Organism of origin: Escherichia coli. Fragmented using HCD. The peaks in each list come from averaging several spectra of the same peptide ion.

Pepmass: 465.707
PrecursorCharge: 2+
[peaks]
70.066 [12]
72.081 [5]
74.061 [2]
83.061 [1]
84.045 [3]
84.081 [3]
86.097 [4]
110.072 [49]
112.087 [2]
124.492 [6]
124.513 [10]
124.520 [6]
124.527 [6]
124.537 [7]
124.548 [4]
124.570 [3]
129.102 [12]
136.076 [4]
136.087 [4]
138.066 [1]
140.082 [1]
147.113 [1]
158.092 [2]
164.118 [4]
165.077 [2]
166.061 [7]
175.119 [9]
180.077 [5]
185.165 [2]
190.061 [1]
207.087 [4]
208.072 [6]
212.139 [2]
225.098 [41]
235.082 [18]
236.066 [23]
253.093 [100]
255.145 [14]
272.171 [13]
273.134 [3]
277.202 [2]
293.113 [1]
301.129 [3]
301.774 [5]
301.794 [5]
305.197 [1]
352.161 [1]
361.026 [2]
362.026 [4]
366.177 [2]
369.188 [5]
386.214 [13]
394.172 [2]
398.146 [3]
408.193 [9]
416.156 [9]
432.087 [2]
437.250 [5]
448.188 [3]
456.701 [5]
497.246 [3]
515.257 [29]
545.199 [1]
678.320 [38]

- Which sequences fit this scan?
  DHYENPR
Probability correct: 99%

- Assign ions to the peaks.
  y1 = 175.119 | y2 = 272.171 | y3 = 386.214 | y4 = 515.257 | y5 = 678.320 | y6 2+ = 408.193 | b2 = 253.093 | b3 = 416.156 | b4 = 545.199 | y1-NH3 = 158.092 | y2-NH3 = 255.145 | y3-NH3 = 369.188 | y4-H2O = 497.246 | b2-H2O = 235.082 | b3-H2O = 398.146 | a2 = 225.098 | p-H2O 2+ = 456.701 | internal HY-CO = 273.134 | internal YE = 293.113 | internal HY = 301.129 | imm. P = 70.066 | imm. E-H2O = 84.045 | imm. H = 110.072 | imm. R-NH3 = 112.087 | imm. Y = 136.076

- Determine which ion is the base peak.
  m/z 253.093 corresponds to b2, i.e. the first 2 residues (DH), charge 1+.